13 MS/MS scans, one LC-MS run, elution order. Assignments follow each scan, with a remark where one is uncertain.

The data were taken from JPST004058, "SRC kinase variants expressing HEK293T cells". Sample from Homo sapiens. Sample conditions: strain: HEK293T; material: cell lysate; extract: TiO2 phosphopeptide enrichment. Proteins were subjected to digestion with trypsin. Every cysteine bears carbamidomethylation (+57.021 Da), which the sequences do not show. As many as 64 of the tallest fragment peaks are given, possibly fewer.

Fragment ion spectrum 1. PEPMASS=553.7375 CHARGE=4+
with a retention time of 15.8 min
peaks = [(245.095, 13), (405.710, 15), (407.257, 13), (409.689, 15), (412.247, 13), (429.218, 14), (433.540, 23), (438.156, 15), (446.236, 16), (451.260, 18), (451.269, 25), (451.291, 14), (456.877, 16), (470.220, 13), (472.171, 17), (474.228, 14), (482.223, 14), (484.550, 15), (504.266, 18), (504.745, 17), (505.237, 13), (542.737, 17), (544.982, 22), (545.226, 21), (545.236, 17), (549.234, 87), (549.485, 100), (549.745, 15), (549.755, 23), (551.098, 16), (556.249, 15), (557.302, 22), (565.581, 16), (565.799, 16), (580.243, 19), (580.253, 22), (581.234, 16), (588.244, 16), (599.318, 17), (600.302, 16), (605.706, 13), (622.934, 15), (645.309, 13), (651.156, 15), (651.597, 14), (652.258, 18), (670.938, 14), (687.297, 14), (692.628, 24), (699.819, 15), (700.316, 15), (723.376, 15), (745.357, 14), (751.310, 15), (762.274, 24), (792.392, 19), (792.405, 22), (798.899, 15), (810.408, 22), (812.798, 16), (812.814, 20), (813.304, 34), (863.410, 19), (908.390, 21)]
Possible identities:
#1 HSIIHTGEKPY[Phospho]ECSECGK 60%
Peaks accounted for:
* 429.218 = b8-H2O++
* 451.269 = b4
* 549.234 = parent-H2O++++
* 549.485 = parent-NH3++++
* 580.243 = y5
* 762.274 = y12++
* 812.798 = y13++

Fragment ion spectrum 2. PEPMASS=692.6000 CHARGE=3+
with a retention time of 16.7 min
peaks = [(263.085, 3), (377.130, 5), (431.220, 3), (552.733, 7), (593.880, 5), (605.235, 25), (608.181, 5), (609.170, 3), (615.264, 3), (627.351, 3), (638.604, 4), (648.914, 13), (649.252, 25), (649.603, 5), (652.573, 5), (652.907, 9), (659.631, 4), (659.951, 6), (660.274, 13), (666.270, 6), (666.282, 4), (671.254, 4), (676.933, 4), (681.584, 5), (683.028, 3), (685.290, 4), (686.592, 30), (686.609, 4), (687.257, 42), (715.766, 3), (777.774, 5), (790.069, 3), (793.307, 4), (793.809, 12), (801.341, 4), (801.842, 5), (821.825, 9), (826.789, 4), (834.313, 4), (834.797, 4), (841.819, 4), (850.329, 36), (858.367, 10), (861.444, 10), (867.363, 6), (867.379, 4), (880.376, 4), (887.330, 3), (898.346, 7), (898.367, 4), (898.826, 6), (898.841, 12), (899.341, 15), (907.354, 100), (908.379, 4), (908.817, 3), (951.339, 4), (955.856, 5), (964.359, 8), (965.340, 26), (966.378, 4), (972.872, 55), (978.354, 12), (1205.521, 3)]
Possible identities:
#1 MMNGGHY[Phospho]TY[Phospho]SENRVEK 95%
Theoretical neutral mass: 2074.7679 Da
From protein: Parkinson disease protein 7 (PARK7, Q99497)
Order taken from the database: H6-Y7, S10-E15
Peaks accounted for:
* 263.085 = b2
* 377.130 = b3
* 431.220 = y7++
* 552.733 = y8++
* 605.235 = y14+++
* 608.181 = b9++
* 627.351 = y5-H2O
* 648.914 = y15+++
* 649.252 = y15+++ isotope
* 686.592 = parent-H2O+++
* 715.766 = y10-H2O++
* 793.307 = y11++
* 821.825 = y12++
* 841.819 = y13-NH3++
* 850.329 = y13++
* 861.444 = y7
* 898.346 = y14-H2O++
* 898.841 = y14-NH3++
* 899.341 = y14-NH3++ isotope
* 907.354 = y14++
* 964.359 = y15-NH3++
* 965.340 = b15++
* 972.872 = y15++
* 1205.521 = y9

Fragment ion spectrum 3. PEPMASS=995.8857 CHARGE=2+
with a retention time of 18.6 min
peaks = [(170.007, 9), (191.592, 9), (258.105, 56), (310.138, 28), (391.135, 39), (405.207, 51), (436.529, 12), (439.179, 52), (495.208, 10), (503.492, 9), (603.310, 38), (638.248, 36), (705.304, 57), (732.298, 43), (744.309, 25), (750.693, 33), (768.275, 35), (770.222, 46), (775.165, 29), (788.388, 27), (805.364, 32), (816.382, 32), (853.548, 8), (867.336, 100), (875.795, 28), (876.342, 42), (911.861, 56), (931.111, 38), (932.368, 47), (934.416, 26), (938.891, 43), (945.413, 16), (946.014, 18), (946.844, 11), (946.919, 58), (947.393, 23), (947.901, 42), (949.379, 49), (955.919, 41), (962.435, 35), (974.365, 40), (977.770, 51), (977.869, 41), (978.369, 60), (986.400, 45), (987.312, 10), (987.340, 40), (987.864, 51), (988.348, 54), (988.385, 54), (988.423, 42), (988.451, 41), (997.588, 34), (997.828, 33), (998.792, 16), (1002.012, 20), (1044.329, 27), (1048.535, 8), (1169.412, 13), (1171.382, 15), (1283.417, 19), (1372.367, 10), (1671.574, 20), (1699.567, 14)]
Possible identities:
#1 QEPTSES[Phospho]SMEDSPTTER 35%
#2 QEPTSESS[Phospho]MEDSPTTER 35%
#3 QEPTS[Phospho]ESSMEDSPTTER 20%
Localization is not certain.
From protein: TATA-binding protein-associated factor 172 (BTAF1, O14981)
Peaks accounted for (first sequence):
* 258.105 = b2
* 405.207 = y3
* 439.179 = b4-NH3
* 603.310 = y5
* 768.275 = y13++
* 805.364 = y7
* 867.336 = y15++
* 934.416 = y8
* 1283.417 = b11-H2O

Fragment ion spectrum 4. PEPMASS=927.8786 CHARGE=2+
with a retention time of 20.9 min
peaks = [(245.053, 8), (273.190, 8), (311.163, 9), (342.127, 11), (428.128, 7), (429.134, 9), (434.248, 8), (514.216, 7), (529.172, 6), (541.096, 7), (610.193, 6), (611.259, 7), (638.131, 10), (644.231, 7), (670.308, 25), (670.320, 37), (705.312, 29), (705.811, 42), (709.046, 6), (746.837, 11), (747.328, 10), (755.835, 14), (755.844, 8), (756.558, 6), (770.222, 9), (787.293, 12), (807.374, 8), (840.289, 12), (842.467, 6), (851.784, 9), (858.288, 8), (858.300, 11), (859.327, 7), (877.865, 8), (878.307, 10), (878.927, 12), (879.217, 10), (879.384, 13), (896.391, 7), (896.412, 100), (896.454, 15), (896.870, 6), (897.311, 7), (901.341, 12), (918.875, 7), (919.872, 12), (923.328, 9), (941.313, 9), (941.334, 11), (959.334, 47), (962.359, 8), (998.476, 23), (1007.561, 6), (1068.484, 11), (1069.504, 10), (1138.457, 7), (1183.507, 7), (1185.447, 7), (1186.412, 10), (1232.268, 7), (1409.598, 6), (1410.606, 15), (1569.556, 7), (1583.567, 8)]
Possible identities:
#1 Y[Phospho]TTPEDATPEPGEDPR 99%
Theoretical neutral mass: 1853.7357 Da
From protein: Guanine nucleotide-binding protein G(s) subunit alpha isoforms short (GNAS, P63092)
Order taken from the database: Y1-T2, P4-E5, P9-E10, P11-D14, P15-R16
Peaks accounted for:
* 342.127 = int. PED
* 428.128 = b3-H2O
* 514.216 = int. PEDAT
* 670.320 = y6
* 705.312 = y13++
* 705.811 = y13++ isotope
* 746.837 = y14-H2O++
* 747.328 = y14-NH3++
* 755.835 = y14++
* 840.289 = b7-H2O
* 858.288 = b7
* 879.384 = y8-NH3
* 896.412 = y8
* 918.875 = parent-H2O++
* 941.334 = b8-H2O
* 959.334 = b8
* 1068.484 = y10
* 1183.507 = y11
* 1185.447 = b10
* 1409.598 = y13
* 1583.567 = b14

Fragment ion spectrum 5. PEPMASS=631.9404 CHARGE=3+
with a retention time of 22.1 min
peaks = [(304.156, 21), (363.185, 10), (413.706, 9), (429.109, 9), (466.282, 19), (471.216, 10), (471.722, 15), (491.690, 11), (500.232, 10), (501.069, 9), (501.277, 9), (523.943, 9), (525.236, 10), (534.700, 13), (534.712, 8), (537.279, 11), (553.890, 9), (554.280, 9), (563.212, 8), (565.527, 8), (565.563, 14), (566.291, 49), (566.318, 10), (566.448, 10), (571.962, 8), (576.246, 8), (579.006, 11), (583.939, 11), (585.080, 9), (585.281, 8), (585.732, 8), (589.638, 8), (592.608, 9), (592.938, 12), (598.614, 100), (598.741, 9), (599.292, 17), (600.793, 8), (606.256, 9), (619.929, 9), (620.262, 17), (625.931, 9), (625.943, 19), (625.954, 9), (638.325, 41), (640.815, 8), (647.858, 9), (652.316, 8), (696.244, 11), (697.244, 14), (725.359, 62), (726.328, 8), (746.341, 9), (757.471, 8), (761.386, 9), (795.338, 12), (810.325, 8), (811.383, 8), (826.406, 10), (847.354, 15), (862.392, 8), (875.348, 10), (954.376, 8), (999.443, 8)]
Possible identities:
#1 SLY[Phospho]HDISGDTSGDYRK 85%
Theoretical neutral mass: 1892.7942 Da
From protein: Annexin A11 (ANXA11, P50995)
Order taken from the database: S1-L2, Y3-D5, I6-G8, G12-D13, Y14-K16
Peaks accounted for:
* 363.185 = y6++
* 413.706 = y7++
* 466.282 = y3
* 471.216 = y8++
* 534.700 = b9++
* 563.212 = b4-H2O
* 599.292 = parent-H3PO4+++
* 625.931 = parent-H2O+++
* 638.325 = y5
* 696.244 = b5
* 725.359 = y6
* 826.406 = y7
* 847.354 = y14++

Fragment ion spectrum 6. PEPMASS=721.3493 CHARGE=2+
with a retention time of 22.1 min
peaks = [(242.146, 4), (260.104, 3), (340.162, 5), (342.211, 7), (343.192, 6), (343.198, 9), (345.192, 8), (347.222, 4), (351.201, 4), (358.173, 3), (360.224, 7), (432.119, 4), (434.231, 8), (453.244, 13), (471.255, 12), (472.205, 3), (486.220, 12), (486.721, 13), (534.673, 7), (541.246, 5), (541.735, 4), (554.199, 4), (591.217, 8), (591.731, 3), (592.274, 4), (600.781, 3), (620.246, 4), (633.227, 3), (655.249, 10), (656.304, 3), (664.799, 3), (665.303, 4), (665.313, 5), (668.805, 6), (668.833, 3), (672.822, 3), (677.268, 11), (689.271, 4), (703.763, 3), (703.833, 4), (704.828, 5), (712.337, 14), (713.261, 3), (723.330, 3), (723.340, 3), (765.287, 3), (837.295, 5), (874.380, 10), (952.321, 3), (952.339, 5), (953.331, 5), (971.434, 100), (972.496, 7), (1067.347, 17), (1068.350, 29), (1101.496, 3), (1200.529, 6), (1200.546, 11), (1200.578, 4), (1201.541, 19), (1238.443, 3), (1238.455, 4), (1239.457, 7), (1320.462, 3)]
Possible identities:
#1 IQTQPGY[Phospho]ANTLR 85%
Theoretical neutral mass: 1440.6762 Da
From protein: Solute carrier family 25 member 3 (SLC25A3, Q00325)
Order taken from the database: G6-R12
Peaks accounted for:
* 242.146 = b2
* 340.162 = int. QTQ-H2O
* 343.198 = b3
* 358.173 = int. QTQ
* 453.244 = b4-H2O
* 471.255 = b4
* 486.220 = y8++
* 486.721 = y8++ isotope
* 541.246 = y9-H2O++
* 541.735 = y9-NH3++
* 600.781 = y10++
* 664.799 = y11++
* 665.303 = y11++ isotope
* 712.337 = parent-H2O++
* 874.380 = y7
* 971.434 = y8
* 1200.546 = y10

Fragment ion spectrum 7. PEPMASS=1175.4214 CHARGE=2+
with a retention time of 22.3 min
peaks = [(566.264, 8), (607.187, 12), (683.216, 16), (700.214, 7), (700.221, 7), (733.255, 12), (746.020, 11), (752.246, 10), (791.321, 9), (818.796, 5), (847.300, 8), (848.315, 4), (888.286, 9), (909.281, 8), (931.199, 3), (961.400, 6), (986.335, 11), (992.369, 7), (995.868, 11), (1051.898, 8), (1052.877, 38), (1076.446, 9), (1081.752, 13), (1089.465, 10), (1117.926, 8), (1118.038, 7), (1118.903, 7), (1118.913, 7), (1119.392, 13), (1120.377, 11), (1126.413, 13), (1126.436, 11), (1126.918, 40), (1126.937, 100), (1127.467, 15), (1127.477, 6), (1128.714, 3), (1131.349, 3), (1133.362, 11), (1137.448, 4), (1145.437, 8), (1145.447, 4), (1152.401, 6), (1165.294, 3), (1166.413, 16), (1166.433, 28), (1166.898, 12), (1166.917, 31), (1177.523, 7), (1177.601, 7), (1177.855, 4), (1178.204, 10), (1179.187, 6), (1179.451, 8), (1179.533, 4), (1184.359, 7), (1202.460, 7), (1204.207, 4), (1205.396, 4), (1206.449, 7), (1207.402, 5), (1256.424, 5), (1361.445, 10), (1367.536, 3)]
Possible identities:
#1 NMGGPY[Phospho]GGGNYGPGGSGGS[Phospho]GGYGGR 65%
#2 NMGGPYGGGNY[Phospho]GPGGSGGS[Phospho]GGYGGR 10%
#3 NMGGPY[Phospho]GGGNYGPGGSGGSGGY[Phospho]GGR 5%
Localization is not certain.
From protein: Heterogeneous nuclear ribonucleoproteins A2/B1 (HNRNPA2B1, P22626)
Peaks accounted for (first sequence):
* 566.264 = y6
* 700.214 = b6
* 733.255 = y7
* 847.300 = y9
* 995.868 = y21++
* 1052.877 = y23++
* 1126.436 = parent-H3PO4++
* 1131.349 = b11-NH3
* 1145.437 = y13
* 1166.413 = parent-H2O++
* 1166.917 = parent-NH3++
* 1202.460 = y14
* 1205.396 = b12

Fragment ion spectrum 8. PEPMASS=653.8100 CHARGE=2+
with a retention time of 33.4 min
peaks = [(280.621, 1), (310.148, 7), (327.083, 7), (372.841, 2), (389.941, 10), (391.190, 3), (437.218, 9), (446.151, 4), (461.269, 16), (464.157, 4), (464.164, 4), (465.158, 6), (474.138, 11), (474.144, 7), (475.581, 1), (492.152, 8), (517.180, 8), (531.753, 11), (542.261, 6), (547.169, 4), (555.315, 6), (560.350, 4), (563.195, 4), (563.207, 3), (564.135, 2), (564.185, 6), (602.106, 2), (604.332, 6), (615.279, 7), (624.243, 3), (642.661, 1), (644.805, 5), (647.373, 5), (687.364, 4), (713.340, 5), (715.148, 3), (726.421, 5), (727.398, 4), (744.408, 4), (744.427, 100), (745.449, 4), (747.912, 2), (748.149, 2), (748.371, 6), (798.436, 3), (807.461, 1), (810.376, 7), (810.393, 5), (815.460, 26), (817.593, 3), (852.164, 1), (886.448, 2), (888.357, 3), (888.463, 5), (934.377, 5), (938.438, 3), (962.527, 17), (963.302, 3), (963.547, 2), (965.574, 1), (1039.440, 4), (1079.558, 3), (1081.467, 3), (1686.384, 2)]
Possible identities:
#1 Y[Phospho]TFAPSVSLNK 90%
#2 YT[Phospho]FAPSVSLNK 10%
Localization is not certain.
Theoretical neutral mass: 1305.6006 Da
From protein: PDZ and LIM domain protein 7 (PDLIM7, Q9NR12)
Order taken from the database: Y1-T2, S8-K11
Peaks accounted for (first sequence):
* 461.269 = y4
* 464.157 = a3
* 474.144 = b3-H2O
* 492.152 = b3
* 560.350 = y5
* 563.195 = b4
* 644.805 = parent-H2O++
* 647.373 = y6
* 726.421 = y7-H2O
* 727.398 = y7-NH3
* 744.427 = y7
* 798.436 = y8-NH3
* 815.460 = y8
* 962.527 = y9

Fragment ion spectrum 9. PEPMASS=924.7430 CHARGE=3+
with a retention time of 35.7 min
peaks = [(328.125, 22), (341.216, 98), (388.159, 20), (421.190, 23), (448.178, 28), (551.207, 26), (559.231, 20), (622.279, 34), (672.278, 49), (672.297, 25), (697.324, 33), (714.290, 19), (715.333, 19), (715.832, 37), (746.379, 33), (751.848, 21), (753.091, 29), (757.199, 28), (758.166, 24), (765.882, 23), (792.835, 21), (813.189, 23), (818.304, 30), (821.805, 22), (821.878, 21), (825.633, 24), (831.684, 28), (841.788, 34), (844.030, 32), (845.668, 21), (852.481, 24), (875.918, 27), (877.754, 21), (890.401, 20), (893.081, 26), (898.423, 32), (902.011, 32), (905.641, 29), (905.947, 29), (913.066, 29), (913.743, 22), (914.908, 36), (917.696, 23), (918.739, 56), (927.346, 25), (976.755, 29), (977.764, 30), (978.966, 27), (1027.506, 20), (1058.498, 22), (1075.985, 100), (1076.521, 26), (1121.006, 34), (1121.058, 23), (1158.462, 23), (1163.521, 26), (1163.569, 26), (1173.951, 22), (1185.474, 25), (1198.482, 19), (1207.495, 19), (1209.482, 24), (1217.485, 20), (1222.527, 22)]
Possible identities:
#1 ENGFSSPPQIKDEPEDDGY[Phospho]FVPPK 90%
Theoretical neutral mass: 2771.2004 Da
From protein: DNA topoisomerase 1 (TOP1, P11387)
Order taken from the database: E1-F4, P7-Q9, I10-E13, P14-E15, D16-V21, P22-K24
Peaks accounted for:
* 341.216 = y3
* 448.178 = b4
* 559.231 = y9++
* 672.278 = y11++
* 715.333 = b13++
* 757.199 = int. PEDDGY[Phospho]
* 914.908 = y15++
* 918.739 = parent-H2O+++
* 1075.985 = y18++
* 1158.462 = b20-NH3++
* 1207.495 = b21-H2O++

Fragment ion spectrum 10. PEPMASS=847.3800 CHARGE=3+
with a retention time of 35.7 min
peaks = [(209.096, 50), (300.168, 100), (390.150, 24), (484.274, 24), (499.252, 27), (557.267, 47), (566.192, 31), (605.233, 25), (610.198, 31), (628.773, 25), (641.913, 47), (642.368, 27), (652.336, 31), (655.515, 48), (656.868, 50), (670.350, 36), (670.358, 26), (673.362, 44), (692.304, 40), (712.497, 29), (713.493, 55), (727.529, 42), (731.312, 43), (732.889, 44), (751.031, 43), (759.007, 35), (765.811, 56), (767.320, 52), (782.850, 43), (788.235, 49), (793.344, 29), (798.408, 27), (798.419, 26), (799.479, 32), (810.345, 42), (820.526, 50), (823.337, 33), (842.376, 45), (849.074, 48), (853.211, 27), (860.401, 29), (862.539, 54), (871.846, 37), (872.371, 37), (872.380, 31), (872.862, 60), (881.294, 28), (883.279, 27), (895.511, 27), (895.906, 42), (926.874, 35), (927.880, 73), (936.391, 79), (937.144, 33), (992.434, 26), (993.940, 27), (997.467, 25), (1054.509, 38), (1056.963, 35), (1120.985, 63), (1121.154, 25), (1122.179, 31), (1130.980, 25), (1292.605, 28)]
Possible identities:
#1 IWEQIQPDLHTNDECVATY[Phospho]K 90%
Theoretical neutral mass: 2539.1091 Da
From protein: Aminoacyl tRNA synthase complex-interacting multifunctional protein 1 (AIMP1, Q12904)
Order taken from the database: I1-W2, E3-Q4, L9-E14, C15-T18, Y19-K20
Peaks accounted for:
* 300.168 = b2
* 390.150 = y2
* 499.252 = int. EQIQ
* 557.267 = b4
* 652.336 = b5-H2O
* 670.358 = b5
* 765.811 = y12++
* 798.419 = b6
* 823.337 = y13++
* 860.401 = b14++
* 871.846 = y14++
* 926.874 = y15-H2O++
* 992.434 = y16++
* 1120.985 = y18++

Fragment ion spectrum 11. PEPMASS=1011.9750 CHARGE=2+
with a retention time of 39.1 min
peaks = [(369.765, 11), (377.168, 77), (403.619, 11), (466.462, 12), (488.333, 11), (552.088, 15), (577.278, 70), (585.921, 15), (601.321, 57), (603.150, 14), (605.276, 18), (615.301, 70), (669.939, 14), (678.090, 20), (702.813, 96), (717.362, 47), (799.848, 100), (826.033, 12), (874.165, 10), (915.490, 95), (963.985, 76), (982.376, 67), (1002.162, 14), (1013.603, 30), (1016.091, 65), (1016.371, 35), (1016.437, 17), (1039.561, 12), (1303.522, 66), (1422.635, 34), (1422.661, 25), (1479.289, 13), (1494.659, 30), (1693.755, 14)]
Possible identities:
#1 VTEGLTDVILY[Phospho]HQPDDK 90%
Theoretical neutral mass: 2021.9347 Da
From protein: Heterogeneous nuclear ribonucleoprotein Q (SYNCRIP, O60506)
Order taken from the database: V1-T6, D7-L10, Y11-P14, D15-K17
Peaks accounted for:
* 377.168 = y3
* 601.321 = b6
* 702.813 = y11-H2O++
* 982.376 = y7
* 1422.635 = y11

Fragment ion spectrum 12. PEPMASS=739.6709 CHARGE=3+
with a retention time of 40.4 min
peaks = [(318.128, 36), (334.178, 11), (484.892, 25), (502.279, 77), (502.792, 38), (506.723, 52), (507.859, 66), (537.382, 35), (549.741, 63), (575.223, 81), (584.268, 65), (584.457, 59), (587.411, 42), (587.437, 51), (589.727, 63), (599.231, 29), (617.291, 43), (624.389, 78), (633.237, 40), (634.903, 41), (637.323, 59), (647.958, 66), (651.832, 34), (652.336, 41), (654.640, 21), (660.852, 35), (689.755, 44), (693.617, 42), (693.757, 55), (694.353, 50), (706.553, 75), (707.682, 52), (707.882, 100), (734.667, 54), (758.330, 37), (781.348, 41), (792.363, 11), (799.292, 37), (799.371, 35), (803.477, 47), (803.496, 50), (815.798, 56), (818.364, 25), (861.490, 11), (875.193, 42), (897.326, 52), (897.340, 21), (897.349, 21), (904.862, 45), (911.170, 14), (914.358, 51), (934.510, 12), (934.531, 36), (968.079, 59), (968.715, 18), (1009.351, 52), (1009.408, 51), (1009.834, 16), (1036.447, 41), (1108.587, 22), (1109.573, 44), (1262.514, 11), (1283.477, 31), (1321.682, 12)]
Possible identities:
#1 ERSES[Phospho]LDPDSSMDTTLILK 55%
#2 ERS[Phospho]ESLDPDSSMDTTLILK 30%
Localization is not certain.
From protein: Centrosomal protein of 170 kDa (CEP170, Q5SW79)
Peaks accounted for (first sequence):
* 318.128 = int. DTT
* 502.279 = y9-H2O++
* 549.741 = b10-H3PO4++
* 587.411 = y5
* 589.727 = b10-H2O++
* 633.237 = b11-H2O++
* 651.832 = y12-H2O++
* 652.336 = y12-NH3++
* 660.852 = y12++
* 799.371 = b7-H3PO4
* 803.496 = y7
* 815.798 = b14++
* 897.340 = b7
* 914.358 = b16-NH3++
* 934.531 = y8
* 1108.587 = y10
* 1283.477 = b11

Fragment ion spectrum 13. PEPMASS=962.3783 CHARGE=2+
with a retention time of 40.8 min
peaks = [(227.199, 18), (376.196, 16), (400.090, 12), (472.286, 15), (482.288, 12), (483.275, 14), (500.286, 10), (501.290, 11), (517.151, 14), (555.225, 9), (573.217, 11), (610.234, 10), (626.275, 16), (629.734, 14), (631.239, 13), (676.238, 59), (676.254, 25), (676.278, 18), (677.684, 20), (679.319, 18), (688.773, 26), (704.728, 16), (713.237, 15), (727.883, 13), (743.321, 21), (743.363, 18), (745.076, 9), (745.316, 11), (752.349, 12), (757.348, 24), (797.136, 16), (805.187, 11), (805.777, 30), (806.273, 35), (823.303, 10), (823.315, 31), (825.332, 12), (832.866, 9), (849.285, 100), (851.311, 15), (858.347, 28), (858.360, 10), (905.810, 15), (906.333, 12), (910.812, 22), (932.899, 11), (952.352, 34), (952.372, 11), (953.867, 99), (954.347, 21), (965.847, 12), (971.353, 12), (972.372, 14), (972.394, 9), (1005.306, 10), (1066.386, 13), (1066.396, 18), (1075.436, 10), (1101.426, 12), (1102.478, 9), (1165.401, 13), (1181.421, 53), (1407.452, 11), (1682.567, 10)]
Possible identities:
#1 LISWY[Phospho]DNEFGY[Phospho]SNR 99%
Theoretical neutral mass: 1922.7278 Da
From protein: Glyceraldehyde-3-phosphate dehydrogenase (GAPDH, P04406)
Order taken from the database: G10-Y11, S12-R14
Peaks accounted for:
* 376.196 = y3
* 500.286 = b4
* 517.151 = int. SWY[Phospho]
* 676.238 = y5
* 743.321 = b5
* 805.777 = y11++
* 806.273 = y6-NH3
* 823.315 = y6
* 849.285 = y12++
* 858.347 = b6
* 952.352 = y7
* 953.867 = parent-NH3++
* 972.394 = b7
* 1066.396 = y8
* 1101.426 = b8
* 1181.421 = y9
* 1407.452 = y10-NH3